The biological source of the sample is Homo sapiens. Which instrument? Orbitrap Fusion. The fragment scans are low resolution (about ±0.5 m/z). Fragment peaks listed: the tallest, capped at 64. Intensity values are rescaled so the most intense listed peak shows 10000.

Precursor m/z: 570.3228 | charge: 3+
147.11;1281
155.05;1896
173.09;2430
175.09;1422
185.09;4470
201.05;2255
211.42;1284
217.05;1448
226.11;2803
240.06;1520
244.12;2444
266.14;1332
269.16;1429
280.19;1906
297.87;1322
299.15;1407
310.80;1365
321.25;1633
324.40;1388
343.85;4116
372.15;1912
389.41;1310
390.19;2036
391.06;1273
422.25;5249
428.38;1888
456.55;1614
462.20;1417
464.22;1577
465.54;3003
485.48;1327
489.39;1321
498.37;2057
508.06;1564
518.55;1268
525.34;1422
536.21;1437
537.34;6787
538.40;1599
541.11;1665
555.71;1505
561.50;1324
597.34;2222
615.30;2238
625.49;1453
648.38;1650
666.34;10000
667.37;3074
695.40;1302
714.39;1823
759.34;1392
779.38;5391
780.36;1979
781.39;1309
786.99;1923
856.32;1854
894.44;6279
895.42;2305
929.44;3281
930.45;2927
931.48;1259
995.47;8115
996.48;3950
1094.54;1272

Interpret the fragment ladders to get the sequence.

Precursor: m/z 570.3228; charge: 3+; neutral mass: 1707.947 Da.

y series, C-terminal residue first, counted from water plus a proton (19.018):
y? 185.09: +166.07 = a gap (residues unknown)
y? 321.25: +136.16 = a gap (residues unknown)
y? 422.25: +101.00 = T
y? 537.34: +115.09 = D
y? 666.34: +129.00 = E
y? 779.38: +113.04 = L/I
y? 894.44: +115.06 = D
y? 995.47: +101.03 = T
y? 1094.54: +99.07 = V
What is left from the last y ion to MH+: 614.41 = a gap (residues unknown)

The b series is read from the N-terminus and starts from a proton (1.007):
b? 615.30: +614.29 = a gap (residues unknown)
b? 714.39: +99.09 = V

From these steps alone: [gap 614.29]VTDLEDT[gap 136.16][gap 166.07]. Leu and Ile weigh the same, so both are written L.

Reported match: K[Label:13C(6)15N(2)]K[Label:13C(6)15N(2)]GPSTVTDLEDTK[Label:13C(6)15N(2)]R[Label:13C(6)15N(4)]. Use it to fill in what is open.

614.29 = K[Label:13C(6)15N(2)]K[Label:13C(6)15N(2)]GPST (calculated 614.372)
136.16 = K[Label:13C(6)15N(2)] (calculated 136.109)
166.07 = R[Label:13C(6)15N(4)] (calculated 166.109)
Calculated mass 1707.946 Da; observed 1707.947 Da.

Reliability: confident
Identified fragments:
  185.09 y1
  269.16 y4^2
  321.25 y2
  390.19 y6^2
  422.25 y3
  465.54 b9^2
  498.37 y8^2
  537.34 y4
  538.40 y4 isotope
  597.34 b6-H2O
  615.30 b6
  666.34 y5
  667.37 y5 isotope
  714.39 b7
  779.38 y6
  780.36 y6 isotope
  786.99 y14^2
  894.44 y7
  895.42 y7 isotope
  995.47 y8
  996.48 y8 isotope
  1094.54 y9